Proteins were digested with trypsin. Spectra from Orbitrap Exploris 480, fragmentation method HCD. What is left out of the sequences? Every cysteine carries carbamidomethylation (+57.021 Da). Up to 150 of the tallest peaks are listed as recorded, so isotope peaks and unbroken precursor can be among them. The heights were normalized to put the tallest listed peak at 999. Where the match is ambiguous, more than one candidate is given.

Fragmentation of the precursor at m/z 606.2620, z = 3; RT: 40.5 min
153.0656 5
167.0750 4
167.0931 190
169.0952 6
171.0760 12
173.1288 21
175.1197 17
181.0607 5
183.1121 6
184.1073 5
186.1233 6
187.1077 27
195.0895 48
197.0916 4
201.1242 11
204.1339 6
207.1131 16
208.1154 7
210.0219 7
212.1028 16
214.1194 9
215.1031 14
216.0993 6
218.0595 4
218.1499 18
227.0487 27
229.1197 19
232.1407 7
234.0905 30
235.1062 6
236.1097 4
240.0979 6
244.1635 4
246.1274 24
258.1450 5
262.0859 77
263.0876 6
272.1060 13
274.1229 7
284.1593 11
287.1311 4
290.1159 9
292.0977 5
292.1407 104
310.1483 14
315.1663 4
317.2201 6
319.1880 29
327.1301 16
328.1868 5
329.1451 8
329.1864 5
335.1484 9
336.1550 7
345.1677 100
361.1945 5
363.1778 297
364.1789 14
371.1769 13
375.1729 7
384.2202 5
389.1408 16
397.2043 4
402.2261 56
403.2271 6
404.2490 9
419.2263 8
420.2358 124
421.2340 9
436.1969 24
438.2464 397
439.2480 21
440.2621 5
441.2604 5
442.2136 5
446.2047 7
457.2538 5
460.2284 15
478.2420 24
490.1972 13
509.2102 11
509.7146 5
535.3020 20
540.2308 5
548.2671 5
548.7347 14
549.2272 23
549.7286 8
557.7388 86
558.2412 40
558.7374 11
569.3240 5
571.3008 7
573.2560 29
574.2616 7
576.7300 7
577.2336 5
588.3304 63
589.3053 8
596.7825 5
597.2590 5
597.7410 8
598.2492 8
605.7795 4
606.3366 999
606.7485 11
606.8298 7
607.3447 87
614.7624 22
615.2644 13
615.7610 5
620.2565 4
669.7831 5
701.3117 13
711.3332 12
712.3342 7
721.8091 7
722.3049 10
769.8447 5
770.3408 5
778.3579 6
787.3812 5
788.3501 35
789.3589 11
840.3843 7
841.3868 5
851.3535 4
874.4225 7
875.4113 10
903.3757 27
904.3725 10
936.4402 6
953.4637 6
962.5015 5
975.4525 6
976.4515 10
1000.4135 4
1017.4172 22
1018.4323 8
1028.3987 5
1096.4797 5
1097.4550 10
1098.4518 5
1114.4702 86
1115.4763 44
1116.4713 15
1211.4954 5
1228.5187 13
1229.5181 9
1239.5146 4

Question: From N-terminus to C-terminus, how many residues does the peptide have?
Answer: Residues: 15.

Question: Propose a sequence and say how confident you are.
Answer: TCLDVNPNDSQHTCR, probability 99%

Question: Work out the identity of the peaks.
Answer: y9^2+ = 557.74 | y9 = 1114.47 | b2 = 262.09 | y9 M+1 = 1115.48 | y9^2+ M+1 = 558.24 | y6 = 788.35 | a2 = 234.09 | y4 = 573.26 | y7 = 903.38 | y3 = 436.20 | y9-NH3^2+ = 549.23 | y10^2+ = 614.76 | y8 = 1017.42 | y1 = 175.12 | int PND = 327.13 | y9 M+2 = 1116.47 | y9-H2O^2+ = 548.73 | b4 = 490.20 | y10 = 1228.52 | y10^2+ M+1 = 615.26 | y5 = 701.31 | y8^2+ = 509.21 | y6 M+1 = 789.36 | y9^2+ M+2 = 558.74 | y12^2+ M+1 = 722.30 | y9-NH3 = 1097.46 | y7 M+1 = 904.37 | y10 M+1 = 1229.52 | y2 = 335.15 | y9-NH3^2+ M+1 = 549.73 | int DVN = 329.15 | y12^2+ = 721.81 | y4 M+1 = 574.26 | b3 = 375.17 | b2 M+1 = 263.09 | y13^2+ = 778.36 | int LDV = 328.19 | y9-NH3 M+1 = 1098.45 | y10-NH3 = 1211.50 | y6-H2O = 770.34 | y8^2+ M+1 = 509.71 | y10^2+ M+2 = 615.76 | y13-NH3^2+ = 769.84 | y4^2+ = 287.13

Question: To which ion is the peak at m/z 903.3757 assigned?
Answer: You are looking at y7 at m/z 903.3757, which corresponds to the last 7 residues (DSQHTCR), charge 1+.

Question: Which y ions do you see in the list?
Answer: y1, y2, y3, y4, y5, y6, y7, y8, y9, y10, y12 and y13.

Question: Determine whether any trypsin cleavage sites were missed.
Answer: None present.

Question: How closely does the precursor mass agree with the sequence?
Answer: The theoretical m/z is 606.2616, which gives an error of +0.7 ppm.